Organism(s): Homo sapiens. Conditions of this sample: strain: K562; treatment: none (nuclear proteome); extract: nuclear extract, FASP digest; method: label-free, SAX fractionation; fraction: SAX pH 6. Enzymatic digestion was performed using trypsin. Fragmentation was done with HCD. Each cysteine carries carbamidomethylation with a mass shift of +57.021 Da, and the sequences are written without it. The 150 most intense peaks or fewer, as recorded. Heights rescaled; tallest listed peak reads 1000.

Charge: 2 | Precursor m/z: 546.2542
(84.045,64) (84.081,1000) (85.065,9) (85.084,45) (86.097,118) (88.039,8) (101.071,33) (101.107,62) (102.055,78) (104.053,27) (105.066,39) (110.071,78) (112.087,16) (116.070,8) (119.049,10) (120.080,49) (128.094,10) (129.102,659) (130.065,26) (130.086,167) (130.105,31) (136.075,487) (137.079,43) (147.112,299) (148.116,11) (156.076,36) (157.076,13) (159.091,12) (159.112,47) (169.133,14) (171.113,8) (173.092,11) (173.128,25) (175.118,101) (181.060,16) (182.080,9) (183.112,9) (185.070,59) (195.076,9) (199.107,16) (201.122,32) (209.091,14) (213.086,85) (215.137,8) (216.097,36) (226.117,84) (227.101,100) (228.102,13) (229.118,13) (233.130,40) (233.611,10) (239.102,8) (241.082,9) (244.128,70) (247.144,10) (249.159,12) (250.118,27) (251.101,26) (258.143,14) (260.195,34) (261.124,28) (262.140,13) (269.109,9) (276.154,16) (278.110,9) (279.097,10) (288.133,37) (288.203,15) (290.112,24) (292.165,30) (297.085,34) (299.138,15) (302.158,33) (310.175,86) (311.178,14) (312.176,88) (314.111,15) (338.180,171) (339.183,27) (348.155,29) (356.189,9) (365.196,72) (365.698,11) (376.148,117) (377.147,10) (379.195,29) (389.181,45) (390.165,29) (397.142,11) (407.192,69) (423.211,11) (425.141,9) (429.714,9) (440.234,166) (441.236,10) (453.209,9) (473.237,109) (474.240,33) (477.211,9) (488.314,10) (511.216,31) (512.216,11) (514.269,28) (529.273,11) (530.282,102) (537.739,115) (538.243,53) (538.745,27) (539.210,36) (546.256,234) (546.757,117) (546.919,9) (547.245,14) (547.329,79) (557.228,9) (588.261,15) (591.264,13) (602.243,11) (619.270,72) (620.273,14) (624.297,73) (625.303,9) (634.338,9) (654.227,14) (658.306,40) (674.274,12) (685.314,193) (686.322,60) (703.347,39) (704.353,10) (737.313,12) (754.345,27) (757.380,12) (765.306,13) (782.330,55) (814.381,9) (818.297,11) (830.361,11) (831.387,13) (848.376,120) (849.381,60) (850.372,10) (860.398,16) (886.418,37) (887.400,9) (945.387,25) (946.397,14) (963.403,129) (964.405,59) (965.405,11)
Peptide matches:
1. KDYPDYYK (99%)
Chemical formula: C52H70N10O16; Monoisotopic mass: 1090.4971 Da; Precursor mass error: -3.0 ppm; Neutral mass: 1090.494 Da; Order not fixed by the main ion series: none
Peak annotations: 84.081 -> imm(K-NH3) | 85.084 -> imm(K-NH3) isotope | 88.039 -> imm(D) | 101.107 -> a1 | 129.102 -> y1-H2O | 130.086 -> y1-NH3 | 130.105 -> y1-H2O isotope | 136.075 -> imm(Y) | 137.079 -> imm(Y) isotope | 147.112 -> y1 | 148.116 -> y1 isotope | 226.117 -> b2-H2O | 227.101 -> b2-NH3 | 244.128 -> b2 | 292.165 -> y2-H2O | 310.175 -> y2 | 311.178 -> y2 isotope | 376.148 -> DYP internal | 379.195 -> a3 | 389.181 -> b3-H2O | 390.165 -> b3-NH3 | 407.192 -> b3 | 473.237 -> y3 | 474.240 -> y3 isotope | 537.739 -> prec-NH3++ | 538.243 -> prec-NH3++ isotope | 538.745 -> prec-NH3++ 2nd isotope | 539.210 -> YPDY internal | 546.256 -> prec++ | 546.757 -> prec++ isotope | 588.261 -> y4 | 602.243 -> b5-NH3 | 619.270 -> b5 | 620.273 -> b5 isotope | 685.314 -> y5 | 686.322 -> y5 isotope | 765.306 -> b6-NH3 | 782.330 -> b6 | 830.361 -> y6-H2O | 848.376 -> y6 | 849.381 -> y6 isotope | 945.387 -> b7 | 946.397 -> b7 isotope | 963.403 -> y7 | 964.405 -> y7 isotope | 965.405 -> y7 2nd isotope